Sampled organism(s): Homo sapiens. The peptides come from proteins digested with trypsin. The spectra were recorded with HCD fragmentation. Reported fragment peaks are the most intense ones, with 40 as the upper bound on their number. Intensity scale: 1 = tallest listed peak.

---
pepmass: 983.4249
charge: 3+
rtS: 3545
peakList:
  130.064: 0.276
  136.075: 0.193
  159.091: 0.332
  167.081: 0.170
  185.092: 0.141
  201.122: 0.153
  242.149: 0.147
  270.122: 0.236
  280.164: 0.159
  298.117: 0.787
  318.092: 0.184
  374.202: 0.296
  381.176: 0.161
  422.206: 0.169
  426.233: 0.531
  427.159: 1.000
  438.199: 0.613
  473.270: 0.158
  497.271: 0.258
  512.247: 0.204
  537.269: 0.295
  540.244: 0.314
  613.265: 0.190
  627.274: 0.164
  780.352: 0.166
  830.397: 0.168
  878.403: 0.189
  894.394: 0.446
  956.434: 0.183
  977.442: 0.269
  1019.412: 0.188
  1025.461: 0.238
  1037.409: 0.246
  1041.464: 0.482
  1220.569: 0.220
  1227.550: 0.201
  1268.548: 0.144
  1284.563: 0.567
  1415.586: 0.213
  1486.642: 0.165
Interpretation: QWEISDDYPSLQAMGWFNNEVGSM(ox)K 90%
Modifications: oxidation on M24; Elemental formula: C130H186N32O43S2; Precursor error: -9.0 ppm; Cleavages seen: 11 of 24; Protein match: Beta-crystallin A3 (CRYBA1, P05813); Location: 138-162; Observed mass: 2947.253 Da; Stretches of unproven order: Q1-Y8, P9-Q12, N19-E20, S23-K25
Fragment assignments:
136.075	imm Y
159.091	imm W
167.081	int PS-H2O
185.092	int PS
201.122	int IS
242.149	int LQ
298.117	b2-NH3
318.092	int SDD
374.202	y4-CH4SO
381.176	y3
426.233	int PSLQ
427.159	b3-NH3
438.199	y4
473.270	y5-CH4SO
497.271	int PSLQA
537.269	y5
540.244	b4-NH3
627.274	b5-NH3
780.352	y7
830.397	y8-CH4SO
894.394	y8
956.434	y17++
1019.412	b8-H2O
1037.409	b8
1041.464	y9
1220.569	y11-CH4SO
1227.550	y10
1284.563	y11
1415.586	y12
1486.642	y13